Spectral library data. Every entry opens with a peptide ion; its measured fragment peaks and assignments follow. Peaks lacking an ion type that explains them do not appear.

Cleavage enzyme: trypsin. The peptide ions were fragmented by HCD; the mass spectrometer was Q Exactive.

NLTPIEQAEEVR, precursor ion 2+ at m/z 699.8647
[102.055, 9] = immonium E
[158.093, 7] = y1-NH3
[171.113, 28] = int(TP-CO)
[175.119, 100] = y1
[183.149, 51] = int(PI-CO)
[199.107, 6] = int(TP)
[200.140, 72] = a2
[201.123, 8] = int(EV-CO)
[211.108, 47] = b2-NH3
[211.144, 18] = int(PI)
[215.139, 11] = int(LT)
[228.134, 88] = b2
[229.119, 14] = int(EV)
[274.187, 58] = y2
[311.171, 6] = b3-H2O
[312.155, 15] = b3-NH3
[329.181, 27] = b3
[340.186, 14] = int(PIE)
[403.230, 10] = y3
[532.272, 8] = y4
[535.778, 15] = y9 2+
[603.311, 16] = y5
[731.369, 28] = y6
[860.410, 56] = y7
[973.489, 18] = y8
[1070.547, 90] = y9
Chance of being right: 0.99

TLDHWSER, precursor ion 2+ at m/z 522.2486
[84.044, 5] = immonium E-H2O
[86.096, 41] = immonium L/I
[110.071, 100] = immonium H
[112.087, 6] = immonium R-NH3
[158.093, 18] = y1-NH3
[175.119, 67] = y1
[187.144, 50] = a2
[215.139, 6] = b2
[357.671, 17] = y5 2+
[391.193, 14] = y3
[406.179, 5] = y6-H2O 2+
[577.273, 21] = y4
[714.327, 9] = y5
[829.353, 6] = y6
Chance of being right: 0.98